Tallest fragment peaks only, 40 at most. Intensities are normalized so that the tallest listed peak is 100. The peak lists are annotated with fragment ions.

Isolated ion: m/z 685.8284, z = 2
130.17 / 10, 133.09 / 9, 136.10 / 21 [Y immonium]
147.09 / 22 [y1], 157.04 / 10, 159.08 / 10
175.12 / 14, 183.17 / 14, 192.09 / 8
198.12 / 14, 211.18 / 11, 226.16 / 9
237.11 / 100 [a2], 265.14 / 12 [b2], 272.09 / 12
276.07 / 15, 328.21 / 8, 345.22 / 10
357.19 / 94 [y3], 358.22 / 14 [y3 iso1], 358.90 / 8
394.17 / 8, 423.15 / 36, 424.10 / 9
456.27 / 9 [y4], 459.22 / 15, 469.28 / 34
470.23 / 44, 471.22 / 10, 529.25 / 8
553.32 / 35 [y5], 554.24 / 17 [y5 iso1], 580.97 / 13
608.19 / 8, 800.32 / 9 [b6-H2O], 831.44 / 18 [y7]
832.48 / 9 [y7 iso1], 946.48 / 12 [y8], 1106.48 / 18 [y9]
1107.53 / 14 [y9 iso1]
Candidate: TYC[+57.0215]DFMPVPIK (prob. 99%)
Molecular formula: C63H95N13O17S2
Monoisotopic mass: 1369.6410 Da
Mass error: +0.9 ppm
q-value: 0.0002
Protein match: ATP-binding region, ATPase-like (Tery_4127, Q10X89)
Position in protein: 196-206
Precursor neutral mass: 1369.642 Da
Order taken from the database: T1-Y2, F5-M6, P9-I10

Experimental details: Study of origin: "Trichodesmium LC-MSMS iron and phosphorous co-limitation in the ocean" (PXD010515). Species: Trichodesmium erythraeum IMS101. Conditions of this sample: strain: IMS101. The proteins underwent trypsin digestion. Run on Orbitrap Fusion. The fragment scans are low resolution (about ±0.5 m/z).